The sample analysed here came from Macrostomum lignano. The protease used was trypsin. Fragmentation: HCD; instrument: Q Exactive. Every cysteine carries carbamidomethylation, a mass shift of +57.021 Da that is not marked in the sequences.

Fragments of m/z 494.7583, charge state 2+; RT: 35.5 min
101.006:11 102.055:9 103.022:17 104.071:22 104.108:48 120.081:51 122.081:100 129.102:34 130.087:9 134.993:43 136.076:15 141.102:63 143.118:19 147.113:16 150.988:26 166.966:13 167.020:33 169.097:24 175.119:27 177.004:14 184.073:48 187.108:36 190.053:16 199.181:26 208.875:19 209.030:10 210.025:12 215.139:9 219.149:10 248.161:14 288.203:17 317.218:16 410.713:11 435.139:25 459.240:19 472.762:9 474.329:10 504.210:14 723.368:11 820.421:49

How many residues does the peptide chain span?
Its length is 10 residues.

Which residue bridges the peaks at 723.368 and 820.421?
Measured gap 97.053 versus residue mass 97.053: a match to proline (P).

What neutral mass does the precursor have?
Evaluating 2 × (m/z − 1.00728) gives 987.502 Da.

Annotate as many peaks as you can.
* 147.113 = y1
* 317.218 = y3
* 723.368 = y7
* 820.421 = y8
* 410.713 = y8^2+
* 459.240 = y9^2+
* 169.097 = b2
* 129.102 = y1-18
* 130.087 = y1-17
* 187.108 = y2-17
* 141.102 = a2
* 504.210 = PSFGD internal
* 120.081 = F immonium

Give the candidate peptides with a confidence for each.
{"APPSFGDLGK": 0.99}

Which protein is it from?
Uncharacterized protein (BOX15_Mlig009193g1, A0A267G065), residues 2 to 11.

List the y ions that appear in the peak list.
y1, y3, y7, y8 and y9.

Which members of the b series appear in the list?
b2.

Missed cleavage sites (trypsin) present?
Missed sites: 0.